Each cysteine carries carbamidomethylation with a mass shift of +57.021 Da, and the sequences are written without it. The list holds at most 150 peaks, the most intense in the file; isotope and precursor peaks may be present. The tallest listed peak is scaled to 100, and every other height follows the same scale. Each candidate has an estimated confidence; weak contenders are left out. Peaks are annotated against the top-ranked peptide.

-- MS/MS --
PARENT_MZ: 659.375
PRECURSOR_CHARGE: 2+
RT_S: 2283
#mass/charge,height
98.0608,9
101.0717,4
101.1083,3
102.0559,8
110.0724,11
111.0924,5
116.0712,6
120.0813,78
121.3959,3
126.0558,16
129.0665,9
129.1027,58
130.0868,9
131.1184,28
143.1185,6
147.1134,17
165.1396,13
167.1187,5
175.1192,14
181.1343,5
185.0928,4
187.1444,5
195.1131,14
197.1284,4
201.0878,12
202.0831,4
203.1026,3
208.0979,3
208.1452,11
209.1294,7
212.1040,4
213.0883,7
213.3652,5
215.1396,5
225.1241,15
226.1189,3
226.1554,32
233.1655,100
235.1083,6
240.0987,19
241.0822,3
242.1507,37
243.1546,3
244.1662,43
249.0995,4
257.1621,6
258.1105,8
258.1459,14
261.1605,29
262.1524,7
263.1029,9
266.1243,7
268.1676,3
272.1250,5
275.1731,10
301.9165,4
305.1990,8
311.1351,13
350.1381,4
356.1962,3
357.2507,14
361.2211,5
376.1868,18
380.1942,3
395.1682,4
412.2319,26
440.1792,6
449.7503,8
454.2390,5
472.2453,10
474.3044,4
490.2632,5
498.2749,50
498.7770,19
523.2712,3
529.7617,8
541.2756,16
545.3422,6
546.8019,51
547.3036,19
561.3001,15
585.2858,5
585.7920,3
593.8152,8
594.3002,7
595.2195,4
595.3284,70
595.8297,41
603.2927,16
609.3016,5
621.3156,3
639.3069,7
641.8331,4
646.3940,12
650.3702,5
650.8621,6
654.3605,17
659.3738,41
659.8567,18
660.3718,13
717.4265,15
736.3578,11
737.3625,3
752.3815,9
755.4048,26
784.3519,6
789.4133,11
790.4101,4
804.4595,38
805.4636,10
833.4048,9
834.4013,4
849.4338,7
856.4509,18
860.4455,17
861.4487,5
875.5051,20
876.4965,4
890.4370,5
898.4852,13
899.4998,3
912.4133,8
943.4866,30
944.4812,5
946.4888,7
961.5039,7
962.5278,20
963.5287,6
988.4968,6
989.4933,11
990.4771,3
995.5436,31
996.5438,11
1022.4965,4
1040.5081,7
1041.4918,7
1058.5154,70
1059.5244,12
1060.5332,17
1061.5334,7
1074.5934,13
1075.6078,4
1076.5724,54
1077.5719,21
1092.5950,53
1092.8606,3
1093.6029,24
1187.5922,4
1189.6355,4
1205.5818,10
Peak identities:
mz,ion
147.1134,y1 +K
244.1662,y2 +P
357.2507,y3 +L
898.4852,y8
449.7503,y8^2
995.5436,y9 +P
498.2749,y9^2
1092.5950,y10 +P
546.8019,y10^2
595.3284,y11^2 +P
226.1554,b2 +KP
961.5039,b9
1074.5934,b10 +L
129.1027,y1-H2O
130.0868,y1-NH3
208.1452,b2-H2O
209.1294,b2-NH3
305.1990,b3-H2O
943.4866,b9-H2O
472.2453,b9-H2O^2
101.1083,a1
650.3702,parent-H2O^2
650.8621,parent-NH3^2
659.3738,parent^2
102.0559,E immonium
498.7770,y9^2+i
547.3036,y10^2+i
595.8297,y11^2+i
996.5438,y9+i
1093.6029,y10+i
Interpretation: KPPPPEVTDLPK
ID confidence: 99%
Not ruled out: none
Molecular formula: C61H100N14O18
Share of listed intensity explained: 34%
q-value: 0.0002
Species: Homo sapiens
Probably mixed in: LFDSTTLEHQK (2+, m/z 659.84): b2 261.1605, y2 275.1731, b3 376.1868, y3 412.2319, y4 541.2756, y5 654.3605, y6 755.4048, y7 856.4509, y9 1058.5154, y10 1205.5818

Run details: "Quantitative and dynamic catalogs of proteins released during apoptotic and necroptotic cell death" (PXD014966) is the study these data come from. Sample origin: Homo sapiens. Sample conditions: time: 1 h; method: label-free. Digest: trypsin. MS/MS fragmentation: HCD.